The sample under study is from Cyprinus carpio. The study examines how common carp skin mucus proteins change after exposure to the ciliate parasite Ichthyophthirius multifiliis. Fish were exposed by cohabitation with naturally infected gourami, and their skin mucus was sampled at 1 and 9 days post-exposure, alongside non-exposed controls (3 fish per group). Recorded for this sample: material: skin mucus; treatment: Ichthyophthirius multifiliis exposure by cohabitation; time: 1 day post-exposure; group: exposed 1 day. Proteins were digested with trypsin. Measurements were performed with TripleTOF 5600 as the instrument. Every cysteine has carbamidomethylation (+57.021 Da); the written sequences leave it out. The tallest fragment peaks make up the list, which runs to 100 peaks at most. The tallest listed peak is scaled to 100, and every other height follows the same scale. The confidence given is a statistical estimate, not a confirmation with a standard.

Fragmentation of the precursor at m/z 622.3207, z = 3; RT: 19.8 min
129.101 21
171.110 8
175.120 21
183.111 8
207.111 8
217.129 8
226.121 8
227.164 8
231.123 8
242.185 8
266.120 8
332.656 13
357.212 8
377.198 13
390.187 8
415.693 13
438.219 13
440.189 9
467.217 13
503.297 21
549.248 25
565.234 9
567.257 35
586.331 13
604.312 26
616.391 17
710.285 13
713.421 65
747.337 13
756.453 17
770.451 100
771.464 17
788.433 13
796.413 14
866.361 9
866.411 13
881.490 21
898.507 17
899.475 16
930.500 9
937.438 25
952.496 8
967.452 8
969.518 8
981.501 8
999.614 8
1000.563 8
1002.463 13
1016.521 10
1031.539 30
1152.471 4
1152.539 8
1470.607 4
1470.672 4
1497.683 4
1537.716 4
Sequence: VGHGSEPTTTQGPLINTR [0.90]
PTMs: none; Chemical formula: C78H129N25O28; Theoretical neutral mass: 1863.9439 Da; Error: -1.9 ppm; Backbone bonds with an ion: 8 of 17; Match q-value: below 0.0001
Peak assignments: a2 (129.101), y1 (175.120), b7^2+ (332.656), y6^2+ (357.212), y4 (503.297), b6-H2O (549.248), b6 (567.257), y6 (713.421), b8-H2O (747.337), y7 (770.451), b9 (866.411), y8-NH3 (881.490), y8 (898.507), b10 (967.452), b12 (1152.539)